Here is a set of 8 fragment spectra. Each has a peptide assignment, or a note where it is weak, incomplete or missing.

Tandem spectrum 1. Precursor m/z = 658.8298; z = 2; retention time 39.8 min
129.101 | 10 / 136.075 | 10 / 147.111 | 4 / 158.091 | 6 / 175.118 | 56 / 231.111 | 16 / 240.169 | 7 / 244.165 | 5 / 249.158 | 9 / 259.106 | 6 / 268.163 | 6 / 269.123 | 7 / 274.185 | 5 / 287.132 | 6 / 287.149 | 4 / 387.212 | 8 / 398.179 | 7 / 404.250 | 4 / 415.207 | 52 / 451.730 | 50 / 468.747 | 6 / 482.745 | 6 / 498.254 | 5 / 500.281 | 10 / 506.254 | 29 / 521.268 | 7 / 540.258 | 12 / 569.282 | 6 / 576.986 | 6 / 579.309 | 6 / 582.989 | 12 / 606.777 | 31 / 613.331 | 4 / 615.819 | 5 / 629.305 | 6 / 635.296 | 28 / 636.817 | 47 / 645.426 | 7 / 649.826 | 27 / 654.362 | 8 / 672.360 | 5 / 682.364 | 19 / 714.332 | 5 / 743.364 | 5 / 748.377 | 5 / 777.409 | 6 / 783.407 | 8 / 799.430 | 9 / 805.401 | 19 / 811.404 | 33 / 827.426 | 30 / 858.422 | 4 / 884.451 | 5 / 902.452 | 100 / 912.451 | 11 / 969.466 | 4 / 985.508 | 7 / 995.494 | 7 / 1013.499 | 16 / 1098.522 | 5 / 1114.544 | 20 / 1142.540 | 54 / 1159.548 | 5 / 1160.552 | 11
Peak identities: [(175.118, "y1"), (506.254, "y4"), (635.296, "y5"), (748.377, "y6"), (805.401, "y7"), (902.452, "y8"), (451.730, "y8++"), (259.106, "b2"), (415.207, "b3"), (569.282, "b5"), (682.364, "b6"), (811.404, "b7"), (912.451, "b8"), (1013.499, "b9"), (1142.540, "b10"), (158.091, "y1-NH3"), (287.132, "y2-NH3"), (521.268, "y9-NH3++"), (398.179, "b3-NH3"), (995.494, "b9-H2O"), (231.111, "a2"), (387.212, "a3"), (783.407, "a7"), (884.451, "a8"), (985.508, "a9"), (1114.544, "a10"), (649.826, "prec-H2O++"), (268.163, "internal PGI"), (498.254, "internal PGIET")]
Best candidate: [Glu->pyro-Glu]-EFRPGIETTER
Estimated probability: 0.70
Close rivals: other (0.30)

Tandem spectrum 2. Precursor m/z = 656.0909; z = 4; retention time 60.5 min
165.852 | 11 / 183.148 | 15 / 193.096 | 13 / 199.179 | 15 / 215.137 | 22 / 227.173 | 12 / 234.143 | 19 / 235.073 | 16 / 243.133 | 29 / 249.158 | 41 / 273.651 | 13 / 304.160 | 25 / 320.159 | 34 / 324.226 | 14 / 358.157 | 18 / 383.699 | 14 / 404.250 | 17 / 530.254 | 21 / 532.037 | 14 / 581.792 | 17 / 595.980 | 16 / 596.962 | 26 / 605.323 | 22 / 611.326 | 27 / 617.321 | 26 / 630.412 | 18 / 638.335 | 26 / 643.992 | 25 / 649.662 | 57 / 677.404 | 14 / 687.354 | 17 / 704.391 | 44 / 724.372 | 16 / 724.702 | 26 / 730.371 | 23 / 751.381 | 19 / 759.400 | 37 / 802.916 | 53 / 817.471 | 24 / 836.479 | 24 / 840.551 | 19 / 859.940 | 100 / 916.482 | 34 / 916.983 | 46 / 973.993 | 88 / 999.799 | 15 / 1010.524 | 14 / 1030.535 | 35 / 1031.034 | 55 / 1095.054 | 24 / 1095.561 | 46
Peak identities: [(304.160, "y2"), (530.254, "y4"), (581.792, "y9++"), (638.335, "y10++"), (759.400, "y12++"), (802.916, "y13++"), (859.940, "y14++"), (916.482, "y15++"), (611.326, "y15+++"), (973.993, "y16++"), (649.662, "y16+++"), (1030.535, "y17++"), (687.354, "y17+++"), (1095.054, "y18++"), (730.371, "y18+++"), (320.159, "b3"), (199.179, "internal IL-CO"), (215.137, "internal IE-CO"), (227.173, "internal IL"), (243.133, "internal IE"), (358.157, "internal ELD"), (916.983, "y15++ isotope"), (1031.034, "y17++ isotope"), (1095.561, "y18++ isotope")]
Best candidate: VGYIELDLNSGK[Carbamidomethyl]ILESFRPEER
Estimated probability: 0.75
Close rivals: other (0.25)

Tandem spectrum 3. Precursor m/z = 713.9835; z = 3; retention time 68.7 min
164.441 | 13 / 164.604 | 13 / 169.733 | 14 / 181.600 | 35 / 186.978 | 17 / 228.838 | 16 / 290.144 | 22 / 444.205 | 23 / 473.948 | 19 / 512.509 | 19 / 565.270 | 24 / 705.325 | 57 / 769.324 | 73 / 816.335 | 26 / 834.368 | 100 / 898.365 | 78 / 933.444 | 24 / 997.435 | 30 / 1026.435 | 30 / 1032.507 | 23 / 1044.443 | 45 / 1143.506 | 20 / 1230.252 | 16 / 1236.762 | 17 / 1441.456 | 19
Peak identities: [(290.144, "y2"), (565.270, "y4"), (769.324, "y6"), (898.365, "y7"), (997.435, "y8"), (444.205, "b5"), (816.335, "b8"), (1044.443, "b10"), (1143.506, "b11"), (705.325, "y6-CH4SO"), (834.368, "y7-CH4SO"), (1032.507, "y9-CH4SO"), (1026.435, "b10-H2O")]
Best candidate: DGTGLQDELDVVEGM[Oxidation]QFDR
Estimated probability: 0.90
Close rivals: none in contention

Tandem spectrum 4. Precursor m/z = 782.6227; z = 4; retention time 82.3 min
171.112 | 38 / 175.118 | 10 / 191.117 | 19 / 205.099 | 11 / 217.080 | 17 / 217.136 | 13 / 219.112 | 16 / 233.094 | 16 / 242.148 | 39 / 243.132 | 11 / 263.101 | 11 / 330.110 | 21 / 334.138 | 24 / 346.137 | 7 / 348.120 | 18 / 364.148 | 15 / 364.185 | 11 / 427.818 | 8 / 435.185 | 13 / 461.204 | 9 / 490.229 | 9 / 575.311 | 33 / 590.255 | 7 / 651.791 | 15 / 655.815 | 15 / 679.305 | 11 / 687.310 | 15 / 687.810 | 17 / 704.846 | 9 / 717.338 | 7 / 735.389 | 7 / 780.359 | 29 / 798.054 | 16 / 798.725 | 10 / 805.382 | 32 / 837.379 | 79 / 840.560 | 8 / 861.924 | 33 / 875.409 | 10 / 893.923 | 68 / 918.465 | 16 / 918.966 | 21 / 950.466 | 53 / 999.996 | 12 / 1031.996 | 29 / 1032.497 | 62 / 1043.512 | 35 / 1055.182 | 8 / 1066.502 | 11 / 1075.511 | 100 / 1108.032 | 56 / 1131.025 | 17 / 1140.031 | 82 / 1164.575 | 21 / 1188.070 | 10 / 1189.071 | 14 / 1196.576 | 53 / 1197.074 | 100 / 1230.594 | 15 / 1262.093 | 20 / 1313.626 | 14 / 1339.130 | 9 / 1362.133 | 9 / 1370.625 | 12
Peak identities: [(175.118, "y1"), (575.311, "y5"), (837.379, "y7"), (651.791, "y11++"), (687.310, "y12++"), (780.359, "y14++"), (893.923, "y16++"), (950.466, "y17++"), (1031.996, "y18++"), (1075.511, "y19++"), (717.338, "y19+++"), (1140.031, "y20++"), (1196.576, "y21++"), (798.054, "y21+++"), (1262.093, "y22++"), (875.409, "y23+++"), (171.112, "b2"), (242.148, "b3"), (861.924, "y16-CH4SO++"), (918.465, "y17-CH4SO++"), (999.996, "y18-CH4SO++"), (1043.512, "y19-CH4SO++"), (1066.502, "y19-H2O++"), (1108.032, "y20-CH4SO++"), (1131.025, "y20-H2O++"), (1164.575, "y21-CH4SO++"), (1188.070, "y21-NH3++"), (191.117, "internal AF-CO"), (205.099, "internal TM-CO"), (217.080, "internal DT"), (219.112, "internal AF"), (233.094, "internal TM"), (243.132, "internal LE"), (263.101, "internal FD"), (330.110, "internal DTM-H2O"), (334.138, "internal AFD"), (346.137, "internal FDT-H2O"), (348.120, "internal DTM"), (364.148, "internal FDT"), (364.185, "internal SYI"), (435.185, "internal AFDT"), (461.204, "internal DTML"), (687.810, "y12++ isotope"), (918.966, "y17-CH4SO++ isotope"), (1032.497, "y18++ isotope"), (1197.074, "y21++ isotope")]
Best candidate: GIAFDTMLESYILNSVAGRHDM[Oxidation]DSLAER
Estimated probability: 0.50
Close rivals: GIAFDTMLESYILNSVAGRH[Oxidation]DMDSLAER (0.15); other (0.35)

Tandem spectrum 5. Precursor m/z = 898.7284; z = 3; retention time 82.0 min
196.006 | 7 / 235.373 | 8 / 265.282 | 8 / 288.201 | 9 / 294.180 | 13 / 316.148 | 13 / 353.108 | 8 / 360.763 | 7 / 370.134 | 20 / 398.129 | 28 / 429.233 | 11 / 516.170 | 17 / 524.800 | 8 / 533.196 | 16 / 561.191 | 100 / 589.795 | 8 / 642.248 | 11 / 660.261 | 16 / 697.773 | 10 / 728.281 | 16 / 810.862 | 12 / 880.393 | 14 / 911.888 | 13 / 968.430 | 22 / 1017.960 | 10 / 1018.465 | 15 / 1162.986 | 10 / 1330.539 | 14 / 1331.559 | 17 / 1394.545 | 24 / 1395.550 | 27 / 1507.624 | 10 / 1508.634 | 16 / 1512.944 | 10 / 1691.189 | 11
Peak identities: [(294.180, "y2"), (728.281, "y6"), (1394.545, "y12"), (697.773, "y12++"), (1507.624, "y13"), (810.862, "y14++"), (911.888, "y16++"), (968.430, "y17++"), (1017.960, "y18++"), (398.129, "b4"), (561.191, "b5"), (660.261, "b6"), (1330.539, "y12-CH4SO"), (642.248, "b6-H2O"), (370.134, "a4"), (533.196, "a5"), (316.148, "internal LSD"), (429.233, "internal LSDI"), (1018.465, "y18++ isotope"), (1395.550, "y12 isotope"), (1508.634, "y13 isotope")]
Best candidate: [Glu->pyro-Glu]-EGDNYVVLSDILGDEDHLGDM[Oxidation]DFK
Estimated probability: 0.40
Close rivals: other (0.60)

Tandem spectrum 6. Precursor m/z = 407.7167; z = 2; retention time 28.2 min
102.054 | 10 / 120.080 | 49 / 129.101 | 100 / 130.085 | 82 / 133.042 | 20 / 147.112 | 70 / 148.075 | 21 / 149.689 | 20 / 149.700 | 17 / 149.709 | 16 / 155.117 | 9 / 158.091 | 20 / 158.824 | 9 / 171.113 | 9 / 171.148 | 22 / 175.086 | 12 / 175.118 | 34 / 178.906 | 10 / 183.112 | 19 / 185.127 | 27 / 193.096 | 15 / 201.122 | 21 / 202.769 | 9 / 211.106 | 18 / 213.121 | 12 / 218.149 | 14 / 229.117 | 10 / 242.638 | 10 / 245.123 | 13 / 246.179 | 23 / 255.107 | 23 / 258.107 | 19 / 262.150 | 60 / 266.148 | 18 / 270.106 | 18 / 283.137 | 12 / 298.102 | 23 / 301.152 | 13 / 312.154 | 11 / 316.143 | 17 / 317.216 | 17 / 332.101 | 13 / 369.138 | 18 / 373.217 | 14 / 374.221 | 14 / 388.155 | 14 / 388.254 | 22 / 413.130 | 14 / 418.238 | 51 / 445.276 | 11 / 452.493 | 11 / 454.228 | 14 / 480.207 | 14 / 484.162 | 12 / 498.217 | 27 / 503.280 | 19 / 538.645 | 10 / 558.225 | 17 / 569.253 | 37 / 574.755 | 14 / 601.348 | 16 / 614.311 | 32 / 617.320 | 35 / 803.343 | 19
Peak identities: [(147.112, "y1"), (246.179, "y2"), (317.216, "y3"), (388.254, "y4"), (503.280, "y5"), (229.117, "b2"), (312.154, "b3"), (498.217, "b5"), (569.253, "b6"), (129.101, "y1-H2O"), (130.085, "y1-NH3"), (211.106, "b2-H2O"), (480.207, "b5-H2O"), (201.122, "a2"), (258.107, "internal DAA"), (270.106, "internal T[Dehydrated]DA")]
Best candidate: DLT[Dehydrated]DAAVK
Estimated probability: 0.45
Close rivals: D[Dehydrated]LTDAAVK (0.40); other (0.15)

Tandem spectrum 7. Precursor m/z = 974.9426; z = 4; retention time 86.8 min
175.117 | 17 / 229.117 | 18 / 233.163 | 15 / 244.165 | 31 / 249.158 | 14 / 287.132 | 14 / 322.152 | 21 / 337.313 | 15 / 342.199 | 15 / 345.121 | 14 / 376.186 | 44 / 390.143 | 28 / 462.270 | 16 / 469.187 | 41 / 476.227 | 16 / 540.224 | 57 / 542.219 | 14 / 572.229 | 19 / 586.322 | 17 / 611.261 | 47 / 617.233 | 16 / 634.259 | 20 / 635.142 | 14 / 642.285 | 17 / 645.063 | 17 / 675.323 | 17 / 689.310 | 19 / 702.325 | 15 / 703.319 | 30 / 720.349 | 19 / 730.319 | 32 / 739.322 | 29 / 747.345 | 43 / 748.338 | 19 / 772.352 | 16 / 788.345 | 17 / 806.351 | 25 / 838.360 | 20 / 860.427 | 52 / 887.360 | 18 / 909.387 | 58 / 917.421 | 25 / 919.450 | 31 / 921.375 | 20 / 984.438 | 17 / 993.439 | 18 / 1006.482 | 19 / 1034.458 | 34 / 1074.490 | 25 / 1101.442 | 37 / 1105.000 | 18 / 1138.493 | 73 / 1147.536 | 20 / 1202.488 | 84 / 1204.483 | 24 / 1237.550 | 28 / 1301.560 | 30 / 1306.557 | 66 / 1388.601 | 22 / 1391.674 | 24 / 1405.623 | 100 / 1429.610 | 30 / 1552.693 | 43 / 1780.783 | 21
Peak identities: [(175.117, "y1"), (469.187, "y3"), (540.224, "y4"), (611.261, "y5"), (739.322, "y6"), (1101.442, "y9"), (1202.488, "y10"), (1301.560, "y11"), (1429.610, "y13"), (390.143, "b4"), (634.259, "b6"), (747.345, "b7"), (860.427, "b8"), (1306.557, "b12"), (1405.623, "b13"), (1552.693, "b14"), (1780.783, "b16"), (909.387, "y8-CH4SO"), (542.219, "y9-H2O++"), (1138.493, "y10-CH4SO"), (642.285, "y11-H2O++"), (993.439, "y19-H2O++"), (1237.550, "y23-H2O++"), (617.233, "b6-NH3"), (730.319, "b7-NH3"), (1388.601, "b13-NH3"), (229.117, "internal LD"), (287.132, "internal GTGA"), (342.199, "internal LLD"), (376.186, "internal FID"), (586.322, "internal PFLLD")]
Best candidate: SGMNPFLLDSEDVFIDLLTDSGTGAVTQSM[Oxidation]QAAMM[Dioxidation]R
Estimated probability: 0.25
Close rivals: SGMNPFLLDSEDVFIDLLTDSGTGAVTQSM[Oxidation]QAAM[Dioxidation]MR (0.15); other (0.60)

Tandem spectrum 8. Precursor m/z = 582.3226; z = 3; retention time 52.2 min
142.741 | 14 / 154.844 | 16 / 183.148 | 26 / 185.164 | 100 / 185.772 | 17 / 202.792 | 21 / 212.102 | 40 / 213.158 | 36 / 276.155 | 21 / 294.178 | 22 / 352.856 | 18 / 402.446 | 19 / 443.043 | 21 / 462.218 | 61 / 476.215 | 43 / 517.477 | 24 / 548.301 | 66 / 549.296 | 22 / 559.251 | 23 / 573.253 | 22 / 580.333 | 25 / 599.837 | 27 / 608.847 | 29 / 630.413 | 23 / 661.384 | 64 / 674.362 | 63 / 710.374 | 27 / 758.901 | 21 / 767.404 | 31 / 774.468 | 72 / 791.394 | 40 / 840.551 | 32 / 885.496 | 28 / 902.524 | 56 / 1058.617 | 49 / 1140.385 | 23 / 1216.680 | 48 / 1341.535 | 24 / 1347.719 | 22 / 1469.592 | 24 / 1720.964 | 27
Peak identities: [(276.155, "y2"), (548.301, "y4"), (661.384, "y5"), (774.468, "y6"), (902.524, "y7"), (1058.617, "y9"), (580.333, "y10++"), (1216.680, "y11"), (608.847, "y11++"), (1347.719, "y12"), (674.362, "y12++"), (549.296, "y15+++"), (213.158, "b2"), (885.496, "y7-NH3"), (599.837, "y11-H2O++"), (185.164, "a2")]
Best candidate: VLNAMGTGVQLLSK[Carbamidomethyl]EK
Estimated probability: 0.70
Close rivals: other (0.30)

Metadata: Proteolytic enzyme: trypsin. Instrument: Orbitrap Fusion Lumos; fragmentation: HCD.